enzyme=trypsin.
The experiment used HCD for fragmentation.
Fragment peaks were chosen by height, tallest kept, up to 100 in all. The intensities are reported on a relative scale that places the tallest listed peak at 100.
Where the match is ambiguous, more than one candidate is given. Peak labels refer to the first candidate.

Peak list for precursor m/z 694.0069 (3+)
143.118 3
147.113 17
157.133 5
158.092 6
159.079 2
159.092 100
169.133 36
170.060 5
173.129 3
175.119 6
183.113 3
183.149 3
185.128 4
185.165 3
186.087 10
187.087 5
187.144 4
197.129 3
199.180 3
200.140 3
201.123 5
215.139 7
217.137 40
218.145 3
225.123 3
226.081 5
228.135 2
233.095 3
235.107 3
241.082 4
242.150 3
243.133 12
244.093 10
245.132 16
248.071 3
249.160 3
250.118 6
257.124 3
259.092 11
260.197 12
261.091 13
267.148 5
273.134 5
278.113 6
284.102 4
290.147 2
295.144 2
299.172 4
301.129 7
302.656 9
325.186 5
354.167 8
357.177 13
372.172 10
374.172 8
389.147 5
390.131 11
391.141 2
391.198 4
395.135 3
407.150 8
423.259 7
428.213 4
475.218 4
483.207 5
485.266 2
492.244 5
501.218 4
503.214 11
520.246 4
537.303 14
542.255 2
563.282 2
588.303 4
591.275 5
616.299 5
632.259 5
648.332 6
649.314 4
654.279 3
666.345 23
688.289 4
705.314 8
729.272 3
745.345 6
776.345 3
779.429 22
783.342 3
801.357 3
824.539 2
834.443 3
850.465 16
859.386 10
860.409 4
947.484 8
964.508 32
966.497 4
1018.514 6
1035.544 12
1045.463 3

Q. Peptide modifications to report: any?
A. No modifications to list.

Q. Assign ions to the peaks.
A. y1 = 147.113, internal AL-CO = 157.133, internal AN-CO = 158.092, imm W = 159.092, internal AL = 185.128, internal AN = 186.087, internal EL-CO = 215.139, a2 = 217.137, internal EL-H2O = 225.123, internal EN-H2O = 226.081, internal ME-CO = 233.095, internal EE-H2O = 241.082, internal EL = 243.133, internal EN = 244.093, b2 = 245.132, internal NY-CO = 250.118, internal ANA = 257.124, internal EE = 259.092, y2 = 260.197, internal ME = 261.091, internal NW-CO = 273.134, internal NY = 278.113, internal NAL = 299.172, internal NW = 301.129, internal LEN = 357.177, b3 = 374.172, internal MEE = 390.131, internal NYI = 391.198, y3 = 423.259, internal NALE = 428.213, a4 = 475.218, internal EELE = 501.218, b4 = 503.214, y4 = 537.303, a5 = 588.303, b5 = 616.299, y5-H2O = 648.332, y5-NH3 = 649.314, y5 = 666.345, b6 = 745.345, y6 = 779.429, y7 = 850.465, b7 = 859.386, y8-NH3 = 947.484, y8 = 964.508, y9-NH3 = 1018.514, y9 = 1035.544, b8 = 1045.463

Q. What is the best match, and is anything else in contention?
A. IMEELENWANALENYIK, very high, 99%

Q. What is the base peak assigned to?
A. m/z: 159.092 | Ion: imm W | Description: the immonium ion of tryptophan

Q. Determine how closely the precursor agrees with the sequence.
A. Calc. m/z 694.0067, error +0.3 ppm.

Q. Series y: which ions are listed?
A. y1, y2, y3, y4, y5, y6, y7, y8 and y9.